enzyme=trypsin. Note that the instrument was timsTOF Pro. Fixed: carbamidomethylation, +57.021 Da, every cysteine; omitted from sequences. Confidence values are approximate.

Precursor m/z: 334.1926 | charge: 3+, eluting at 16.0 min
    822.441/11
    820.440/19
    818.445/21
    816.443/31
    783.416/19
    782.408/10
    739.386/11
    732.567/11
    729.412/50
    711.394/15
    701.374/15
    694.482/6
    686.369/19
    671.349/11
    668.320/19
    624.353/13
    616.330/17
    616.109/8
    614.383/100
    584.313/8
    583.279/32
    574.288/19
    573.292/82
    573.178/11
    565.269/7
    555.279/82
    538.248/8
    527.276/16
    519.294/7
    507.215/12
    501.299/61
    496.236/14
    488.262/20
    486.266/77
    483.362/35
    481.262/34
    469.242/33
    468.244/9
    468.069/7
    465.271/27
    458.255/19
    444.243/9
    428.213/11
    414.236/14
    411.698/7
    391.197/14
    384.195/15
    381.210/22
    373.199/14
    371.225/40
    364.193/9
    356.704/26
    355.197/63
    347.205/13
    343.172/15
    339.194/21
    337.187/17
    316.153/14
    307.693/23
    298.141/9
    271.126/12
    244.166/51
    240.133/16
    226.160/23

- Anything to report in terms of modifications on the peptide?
  No, none.

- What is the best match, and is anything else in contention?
  ALSDIKEPK
Conf.: 0.99

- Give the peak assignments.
  y2 = 244.166, y4 = 501.299, y5 = 614.383, y5++ = 307.693, y6 = 729.412, y7 = 816.443, y8++ = 465.271, y3-H2O = 355.197, y6-H2O = 711.394, y6-NH3++ = 356.704, b7-H2O = 739.386, IKE internal = 371.225, SDIK internal = 444.243

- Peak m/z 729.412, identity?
  m/z: 729.412 | Ion: y6 | Description: the last 6 residues (DIKEPK), charge 1+

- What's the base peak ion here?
  Peak at m/z 614.383, assigned y5: the last 5 residues (IKEPK), charge 1+.